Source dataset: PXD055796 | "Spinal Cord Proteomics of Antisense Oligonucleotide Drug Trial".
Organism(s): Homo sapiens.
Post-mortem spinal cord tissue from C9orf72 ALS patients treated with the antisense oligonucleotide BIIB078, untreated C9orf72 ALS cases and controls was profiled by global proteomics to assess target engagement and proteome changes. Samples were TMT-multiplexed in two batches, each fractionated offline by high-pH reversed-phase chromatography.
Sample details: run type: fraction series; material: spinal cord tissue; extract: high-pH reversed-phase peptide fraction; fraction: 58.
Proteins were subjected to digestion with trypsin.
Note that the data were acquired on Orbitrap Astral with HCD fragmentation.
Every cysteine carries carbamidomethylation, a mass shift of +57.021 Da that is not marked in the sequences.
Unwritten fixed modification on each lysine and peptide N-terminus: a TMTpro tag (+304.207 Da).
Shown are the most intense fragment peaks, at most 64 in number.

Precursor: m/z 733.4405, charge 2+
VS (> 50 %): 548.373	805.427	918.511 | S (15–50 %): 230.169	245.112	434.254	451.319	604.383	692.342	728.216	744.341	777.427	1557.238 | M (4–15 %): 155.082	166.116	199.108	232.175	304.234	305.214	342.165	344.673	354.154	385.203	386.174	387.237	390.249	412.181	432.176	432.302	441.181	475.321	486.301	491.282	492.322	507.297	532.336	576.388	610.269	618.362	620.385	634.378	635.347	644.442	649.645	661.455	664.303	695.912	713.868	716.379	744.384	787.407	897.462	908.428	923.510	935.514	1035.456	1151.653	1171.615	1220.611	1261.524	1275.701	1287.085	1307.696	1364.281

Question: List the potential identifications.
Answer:
1) EEELLPK: 98%

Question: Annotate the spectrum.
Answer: 451.319 = y1; 548.373 = y2; 661.455 = y3; 434.254 = b1; 692.342 = b3; 805.427 = b4; 918.511 = b5; 777.427 = a4; 305.214 = cleaved tag